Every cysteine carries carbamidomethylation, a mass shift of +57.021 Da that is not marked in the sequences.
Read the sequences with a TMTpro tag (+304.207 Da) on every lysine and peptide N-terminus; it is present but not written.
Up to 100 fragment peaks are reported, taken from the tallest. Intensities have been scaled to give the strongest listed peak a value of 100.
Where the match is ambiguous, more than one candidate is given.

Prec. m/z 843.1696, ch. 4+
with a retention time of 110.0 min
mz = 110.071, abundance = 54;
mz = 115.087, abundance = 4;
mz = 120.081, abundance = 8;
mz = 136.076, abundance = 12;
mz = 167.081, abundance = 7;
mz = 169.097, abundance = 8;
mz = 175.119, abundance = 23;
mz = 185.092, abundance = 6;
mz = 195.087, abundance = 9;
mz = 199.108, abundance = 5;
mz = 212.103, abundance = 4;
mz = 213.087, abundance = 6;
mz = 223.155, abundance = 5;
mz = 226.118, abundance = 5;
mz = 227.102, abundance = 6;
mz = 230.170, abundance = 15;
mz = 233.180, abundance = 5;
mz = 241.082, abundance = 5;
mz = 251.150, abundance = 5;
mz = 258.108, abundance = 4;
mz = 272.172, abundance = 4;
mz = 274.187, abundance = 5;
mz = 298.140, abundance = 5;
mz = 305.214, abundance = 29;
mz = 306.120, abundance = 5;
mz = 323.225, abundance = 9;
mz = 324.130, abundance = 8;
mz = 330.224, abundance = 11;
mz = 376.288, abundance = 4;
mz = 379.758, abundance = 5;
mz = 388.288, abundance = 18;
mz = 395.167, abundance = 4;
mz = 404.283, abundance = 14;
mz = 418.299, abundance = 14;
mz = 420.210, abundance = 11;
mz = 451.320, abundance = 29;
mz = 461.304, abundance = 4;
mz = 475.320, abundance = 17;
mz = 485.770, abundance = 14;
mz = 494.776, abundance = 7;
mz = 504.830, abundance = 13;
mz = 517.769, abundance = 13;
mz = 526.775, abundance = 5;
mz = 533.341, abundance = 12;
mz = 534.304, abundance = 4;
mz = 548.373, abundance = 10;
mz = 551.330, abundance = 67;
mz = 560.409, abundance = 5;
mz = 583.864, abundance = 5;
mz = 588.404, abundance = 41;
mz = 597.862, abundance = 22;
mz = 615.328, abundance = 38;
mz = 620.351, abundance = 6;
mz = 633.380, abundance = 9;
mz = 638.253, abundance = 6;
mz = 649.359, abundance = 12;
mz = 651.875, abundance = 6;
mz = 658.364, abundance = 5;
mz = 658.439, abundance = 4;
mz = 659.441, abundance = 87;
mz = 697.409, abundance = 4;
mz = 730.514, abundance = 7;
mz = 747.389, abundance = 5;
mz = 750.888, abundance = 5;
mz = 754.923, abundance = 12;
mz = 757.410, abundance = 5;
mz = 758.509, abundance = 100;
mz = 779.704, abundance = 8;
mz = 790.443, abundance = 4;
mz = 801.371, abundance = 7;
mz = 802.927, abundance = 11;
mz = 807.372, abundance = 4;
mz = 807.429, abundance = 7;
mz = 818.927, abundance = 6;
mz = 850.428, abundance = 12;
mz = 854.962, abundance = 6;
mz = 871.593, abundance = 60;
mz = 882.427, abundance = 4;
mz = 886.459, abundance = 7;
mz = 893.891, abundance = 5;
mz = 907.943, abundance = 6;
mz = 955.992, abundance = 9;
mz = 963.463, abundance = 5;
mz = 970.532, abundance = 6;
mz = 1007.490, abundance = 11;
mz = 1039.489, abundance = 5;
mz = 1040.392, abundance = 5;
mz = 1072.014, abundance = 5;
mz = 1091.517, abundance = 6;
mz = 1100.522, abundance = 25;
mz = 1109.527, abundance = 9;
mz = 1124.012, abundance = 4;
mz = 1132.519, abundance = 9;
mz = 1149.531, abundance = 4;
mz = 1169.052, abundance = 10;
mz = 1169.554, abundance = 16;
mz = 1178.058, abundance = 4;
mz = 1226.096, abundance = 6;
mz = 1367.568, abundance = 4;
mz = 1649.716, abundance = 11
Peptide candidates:
1. LGIAVIHGEAQDAESDLVDGRHS[Phospho]PPM[Oxidation]VR | 85%
2. LGIAVIHGEAQDAES[Phospho]DLVDGRHSPPM[Oxidation]VR | 15%
Formula: C134[13C]7H231N40[15N]2O49PS
Calculated monoisotopic mass: 3368.6509 Da
Error: -0.5 ppm
Taxon: Homo sapiens
Neutral mass: 3368.649 Da
Order taken from the database: S15-D16, L17-S23, P24-M26
Peak assignments (first sequence): 110.071 = H immonium, 175.119 = y1, 195.087 = internal HG, 223.155 = internal IH-CO, 251.150 = internal IH, 258.108 = internal GEA, 274.187 = y2, 305.214 = intact tag, 306.120 = internal HGE-H2O, 324.130 = internal HGE, 395.167 = internal HGEA, 418.299 = b1, 475.320 = b2, 504.830 = b7(2+), 517.769 = y9-H3PO4(2+), 533.341 = b8(2+), 551.330 = y5-CH4SO, 560.409 = a3, 588.404 = b3, 597.862 = b9(2+), 615.328 = y5, 633.380 = b10(2+), 659.441 = b4, 697.409 = b11(2+), 730.514 = a5, 754.923 = b12(2+), 758.509 = b5, 790.443 = b13(2+), 854.962 = b14(2+), 871.593 = b6, 882.427 = y16-H3PO4(2+), 955.992 = b16(2+), 1039.489 = y19-H3PO4(2+)

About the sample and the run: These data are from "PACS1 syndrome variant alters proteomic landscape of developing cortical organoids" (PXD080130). This sample is of Homo sapiens origin. Recorded for this sample: material: cortical organoids. Proteins were proteolysed with trypsin. Spectra from Orbitrap Fusion Lumos, fragmentation method HCD.